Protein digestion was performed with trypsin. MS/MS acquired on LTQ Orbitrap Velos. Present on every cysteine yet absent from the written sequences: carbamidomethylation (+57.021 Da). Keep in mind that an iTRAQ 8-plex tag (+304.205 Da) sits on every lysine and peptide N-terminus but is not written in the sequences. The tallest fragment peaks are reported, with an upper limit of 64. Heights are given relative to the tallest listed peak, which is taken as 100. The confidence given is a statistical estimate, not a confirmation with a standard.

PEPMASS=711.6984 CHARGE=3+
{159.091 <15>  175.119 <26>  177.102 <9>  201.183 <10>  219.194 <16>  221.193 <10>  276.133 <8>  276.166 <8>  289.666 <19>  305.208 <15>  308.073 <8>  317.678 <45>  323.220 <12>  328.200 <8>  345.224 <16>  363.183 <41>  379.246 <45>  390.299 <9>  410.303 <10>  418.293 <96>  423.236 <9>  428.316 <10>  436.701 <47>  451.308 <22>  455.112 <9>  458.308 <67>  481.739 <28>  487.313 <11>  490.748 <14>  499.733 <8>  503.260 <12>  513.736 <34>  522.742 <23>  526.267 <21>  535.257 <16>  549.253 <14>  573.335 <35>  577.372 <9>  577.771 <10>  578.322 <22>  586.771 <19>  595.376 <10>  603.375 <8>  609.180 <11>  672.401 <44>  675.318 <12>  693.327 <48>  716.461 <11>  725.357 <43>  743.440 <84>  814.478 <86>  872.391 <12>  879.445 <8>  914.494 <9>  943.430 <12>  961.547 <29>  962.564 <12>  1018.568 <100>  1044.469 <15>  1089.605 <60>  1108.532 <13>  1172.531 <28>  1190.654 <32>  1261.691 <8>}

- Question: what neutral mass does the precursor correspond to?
  Taking the proton mass 1.00728 off the m/z and then multiplying by 3 gives 2132.073 Da.

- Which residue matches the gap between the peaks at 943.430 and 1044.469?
  Gap 101.039: threonine (T), residue mass 101.048.

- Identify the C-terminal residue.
  Arginine [R].

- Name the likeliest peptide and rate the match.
  ICM[Oxidation]M[Oxidation]ATAGFAAVDLGLR
Certainty: very high, 99%

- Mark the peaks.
  175.119 = y1, 345.224 = y3, 458.308 = y4, 573.335 = y5, 672.401 = y6, 743.440 = y7, 814.478 = y8, 961.547 = y9, 1018.568 = y10, 1089.605 = y11, 1190.654 = y12, 1261.691 = y13, 418.293 = b1, 578.322 = b2, 725.357 = b3, 872.391 = b4, 943.430 = b5, 1044.469 = b6, 1172.531 = b8, 328.200 = y3-NH3, 390.299 = a1, 276.133 = internal-AGF, 308.073 = internal-CM[Oxidation]

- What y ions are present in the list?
  y1, y3, y4, y5, y6, y7, y8, y9, y10, y11, y12 and y13.

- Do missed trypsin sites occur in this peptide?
  Missed sites: 0.

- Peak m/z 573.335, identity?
  m/z 573.335 represents y5, namely the last 5 residues (DLGLR), charge 1+.

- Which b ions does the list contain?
  b1, b2, b3, b4, b5, b6 and b8.